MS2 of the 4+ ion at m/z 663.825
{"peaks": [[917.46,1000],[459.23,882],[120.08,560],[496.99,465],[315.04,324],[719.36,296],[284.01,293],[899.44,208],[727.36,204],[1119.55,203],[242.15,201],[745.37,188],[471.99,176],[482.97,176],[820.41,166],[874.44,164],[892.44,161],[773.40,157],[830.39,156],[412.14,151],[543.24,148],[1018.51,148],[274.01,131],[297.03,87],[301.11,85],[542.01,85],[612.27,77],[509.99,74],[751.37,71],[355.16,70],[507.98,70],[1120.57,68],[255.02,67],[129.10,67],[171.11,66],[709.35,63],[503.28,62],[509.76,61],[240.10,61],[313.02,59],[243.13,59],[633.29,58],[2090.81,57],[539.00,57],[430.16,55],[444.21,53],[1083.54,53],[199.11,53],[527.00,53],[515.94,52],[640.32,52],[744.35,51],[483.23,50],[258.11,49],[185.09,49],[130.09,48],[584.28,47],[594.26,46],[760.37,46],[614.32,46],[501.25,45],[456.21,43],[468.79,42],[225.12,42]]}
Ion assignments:
y8	917.46
y8²⁺	459.23
immonium F	120.08
y6	719.36
y8-H2O	899.44
b7-H2O	727.36
y10	1119.55
b2	242.15
b7	745.37
y7	820.41
b8-H2O	874.44
b8	892.44
internal PTSEQ	543.24
y9	1018.51
internal QGD	301.11
y1-H2O	129.10
internal TP-CO	171.11
y4	503.28
y9²⁺	509.76
internal EQ-H2O	240.10
internal LE	243.13
internal EQGD	430.16
internal QSLD	444.21
internal TP	199.11
b6-H2O	640.32
internal EQ	258.11
y1-NH3	130.09
y5-H2O	614.32
y9-NH3²⁺	501.25
b2-NH3	225.12
Peptide candidates:
#1 LQSLDTSFLEQGDVTTPTSEQVEK, probability 0.90
Molecular formula: C113H182N28O45 | Calculated mass: 2651.2814 Da | Bond coverage: 9 of 23 | Source protein: Mevalonate kinase (MVK, Q03426) | Position in protein: 67-90 | Protein's organism: Homo sapiens | Residues whose order the peaks leave open: L1-Q2, S3-S7, L9-V14, S19-E20, Q21-K24

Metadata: Organism: Homo sapiens. The digestion used trypsin. Ion dissociation was performed by HCD.